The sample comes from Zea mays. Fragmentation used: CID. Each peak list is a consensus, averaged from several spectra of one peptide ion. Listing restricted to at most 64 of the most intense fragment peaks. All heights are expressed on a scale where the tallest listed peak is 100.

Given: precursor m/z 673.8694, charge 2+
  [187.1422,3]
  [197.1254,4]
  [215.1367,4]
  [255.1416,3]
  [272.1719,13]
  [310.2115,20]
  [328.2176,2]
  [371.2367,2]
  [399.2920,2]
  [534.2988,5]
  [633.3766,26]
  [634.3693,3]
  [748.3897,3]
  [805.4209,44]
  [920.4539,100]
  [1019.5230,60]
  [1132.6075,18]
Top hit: LTLVDGDVYVPR, probability 0.99
Theoretical neutral mass: 1345.7242 Da
Cleavages seen: 9 of 11
Peaks accounted for:
187.1422,a2+
197.1254,b2-H2O+
215.1367,b2+
255.1416,y2-NH3+
272.1719,y2+
310.2115,b3-H2O+
328.2176,b3+
371.2367,y3+
534.2988,y4+
633.3766,y5+
634.3693,y5+ isotope
748.3897,y6+
805.4209,y7+
920.4539,y8+
1019.5230,y9+
1132.6075,y10+